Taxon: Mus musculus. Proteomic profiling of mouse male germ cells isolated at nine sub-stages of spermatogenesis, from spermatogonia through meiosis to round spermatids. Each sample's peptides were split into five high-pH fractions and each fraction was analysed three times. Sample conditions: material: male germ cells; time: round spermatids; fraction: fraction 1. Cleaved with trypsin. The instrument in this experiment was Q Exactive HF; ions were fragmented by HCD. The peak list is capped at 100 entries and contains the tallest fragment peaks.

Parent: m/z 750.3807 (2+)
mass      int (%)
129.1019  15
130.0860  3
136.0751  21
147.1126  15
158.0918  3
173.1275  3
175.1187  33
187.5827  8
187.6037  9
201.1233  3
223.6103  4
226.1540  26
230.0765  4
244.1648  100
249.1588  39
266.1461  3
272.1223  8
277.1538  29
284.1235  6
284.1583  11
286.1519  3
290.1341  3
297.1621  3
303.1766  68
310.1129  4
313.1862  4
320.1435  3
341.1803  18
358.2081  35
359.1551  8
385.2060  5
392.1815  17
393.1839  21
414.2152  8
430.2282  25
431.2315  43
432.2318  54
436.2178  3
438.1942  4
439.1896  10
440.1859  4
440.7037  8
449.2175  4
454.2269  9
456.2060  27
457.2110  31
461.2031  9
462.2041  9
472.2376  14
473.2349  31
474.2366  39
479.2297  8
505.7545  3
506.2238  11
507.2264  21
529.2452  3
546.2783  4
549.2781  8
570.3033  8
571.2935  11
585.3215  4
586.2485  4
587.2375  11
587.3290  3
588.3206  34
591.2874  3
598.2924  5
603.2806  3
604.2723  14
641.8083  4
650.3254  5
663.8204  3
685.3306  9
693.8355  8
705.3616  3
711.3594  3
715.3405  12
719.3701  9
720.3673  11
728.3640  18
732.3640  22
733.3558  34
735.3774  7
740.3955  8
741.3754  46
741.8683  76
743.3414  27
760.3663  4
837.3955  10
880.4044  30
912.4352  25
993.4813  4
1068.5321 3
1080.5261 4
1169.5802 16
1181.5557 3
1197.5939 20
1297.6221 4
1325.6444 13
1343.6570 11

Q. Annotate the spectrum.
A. y1 175.1187, y2 303.1766, y4 588.3206, y6 760.3663, y7(2+) 449.2175, y8(2+) 505.7545, y9(2+) 549.2781, y11(2+) 650.3254, y12(2+) 693.8355, b2 201.1233, b7 740.3955, b9 912.4352, b10 1068.5321, b11 1197.5939, b12 1325.6444, y1-NH3 158.0918, y2-NH3 286.1519, y3-H2O 414.2152, y4-H2O 570.3033, y4-NH3 571.2935, y5-H2O 685.3306, y6-NH3 743.3414, y7-NH3 880.4044, y7-NH3(2+) 440.7037, y8-NH3 993.4813, y9-NH3 1080.5261, y10-NH3 1181.5557, y10-NH3(2+) 591.2874, y11-NH3(2+) 641.8083, b3-H2O 284.1583, b4-H2O 385.2060, b5-H2O 472.2376, b6-H2O 585.3215, a2 173.1275, prec-H2O(2+) 741.3754, prec-NH3(2+) 741.8683, internal-STT-H2O 272.1223, internal-STT 290.1341, internal-HGD 310.1129

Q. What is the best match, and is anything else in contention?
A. ISTTSIHGDREQR, probability 0.99

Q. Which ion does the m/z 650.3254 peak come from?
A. The ion at m/z 650.3254 is y11(2+), corresponding to the last 11 residues (TTSIHGDREQR), charge 2+.